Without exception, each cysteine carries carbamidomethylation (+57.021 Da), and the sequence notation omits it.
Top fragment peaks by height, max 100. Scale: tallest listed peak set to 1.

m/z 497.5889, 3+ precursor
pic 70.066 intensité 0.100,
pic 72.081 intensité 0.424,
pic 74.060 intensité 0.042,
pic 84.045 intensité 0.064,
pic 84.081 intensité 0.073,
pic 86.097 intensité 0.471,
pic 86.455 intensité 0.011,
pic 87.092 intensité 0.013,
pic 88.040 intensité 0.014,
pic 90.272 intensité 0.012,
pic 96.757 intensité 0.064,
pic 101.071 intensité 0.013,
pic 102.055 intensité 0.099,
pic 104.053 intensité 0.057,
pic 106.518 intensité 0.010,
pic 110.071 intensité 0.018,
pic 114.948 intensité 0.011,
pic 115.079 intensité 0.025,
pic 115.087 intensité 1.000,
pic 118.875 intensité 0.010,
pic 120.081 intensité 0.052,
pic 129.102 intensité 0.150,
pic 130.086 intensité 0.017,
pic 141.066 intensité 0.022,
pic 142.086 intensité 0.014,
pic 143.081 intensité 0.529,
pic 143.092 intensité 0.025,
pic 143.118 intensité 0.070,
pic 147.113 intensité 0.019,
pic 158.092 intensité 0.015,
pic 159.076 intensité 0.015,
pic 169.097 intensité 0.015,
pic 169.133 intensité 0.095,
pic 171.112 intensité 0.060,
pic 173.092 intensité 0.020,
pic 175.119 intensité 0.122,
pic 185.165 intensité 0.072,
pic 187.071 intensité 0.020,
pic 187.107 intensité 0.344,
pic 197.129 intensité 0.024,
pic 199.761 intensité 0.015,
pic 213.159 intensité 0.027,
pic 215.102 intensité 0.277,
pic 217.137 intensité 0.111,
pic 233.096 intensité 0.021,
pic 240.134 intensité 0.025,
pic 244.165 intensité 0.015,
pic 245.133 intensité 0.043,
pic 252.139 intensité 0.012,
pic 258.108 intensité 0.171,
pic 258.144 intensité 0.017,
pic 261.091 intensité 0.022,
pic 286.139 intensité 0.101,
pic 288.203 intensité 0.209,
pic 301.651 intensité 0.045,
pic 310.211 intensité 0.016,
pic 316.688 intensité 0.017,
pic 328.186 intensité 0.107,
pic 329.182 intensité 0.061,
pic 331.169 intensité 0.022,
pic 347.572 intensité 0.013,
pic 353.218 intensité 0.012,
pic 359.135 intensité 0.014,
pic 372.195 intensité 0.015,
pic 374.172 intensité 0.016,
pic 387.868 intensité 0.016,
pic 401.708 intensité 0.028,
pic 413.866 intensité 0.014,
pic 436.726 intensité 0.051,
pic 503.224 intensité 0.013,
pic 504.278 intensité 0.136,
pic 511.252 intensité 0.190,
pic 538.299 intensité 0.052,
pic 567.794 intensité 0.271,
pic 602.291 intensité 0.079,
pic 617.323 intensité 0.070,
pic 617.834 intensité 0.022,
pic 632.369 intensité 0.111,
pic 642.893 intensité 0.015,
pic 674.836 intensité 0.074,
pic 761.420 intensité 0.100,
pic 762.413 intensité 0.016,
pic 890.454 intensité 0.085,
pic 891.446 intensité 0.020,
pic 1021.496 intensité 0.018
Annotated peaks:
mz,ion
72.081,V immonium
84.045,E-H2O immonium
84.081,K-NH3 immonium
86.097,L/I immonium
88.040,D immonium
102.055,E immonium
104.053,M immonium
115.087,a2
143.081,b2
158.092,y1-NH3
159.076,internal-AD-CO
175.119,y1
185.165,internal-VL-CO
187.071,internal-AD
187.107,internal-DV-CO
213.159,internal-VL
215.102,internal-DV
217.137,internal-LM-CO
233.096,internal-ME-CO
240.134,internal-EK-H2O
245.133,internal-LM
258.108,b3
258.144,internal-EK
261.091,internal-ME
286.139,internal-ADV
288.203,y2
316.688,y5²⁺
328.186,internal-DVL
374.172,internal-LME
436.726,y7-H2O²⁺
504.278,y4
511.252,y8²⁺
567.794,y9²⁺
602.291,b11²⁺
617.323,y10²⁺
632.369,y5
674.836,y11²⁺
761.420,y6
890.454,y7
1021.496,y8
Shortlist:
- AADVLMEEKSEIR - 0.99
Backbone bonds with an ion: 10 of 12
Protein: Protein disulfide-isomerase (TRIADDRAFT_52862, B3RMN2)
Location: 50-62

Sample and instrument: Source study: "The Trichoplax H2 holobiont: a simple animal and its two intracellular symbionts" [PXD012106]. The sample was prepared from Trichoplax sp. H2. Experimental condition: material: whole animals. The protease here was trypsin. Acquired on Q Exactive with HCD.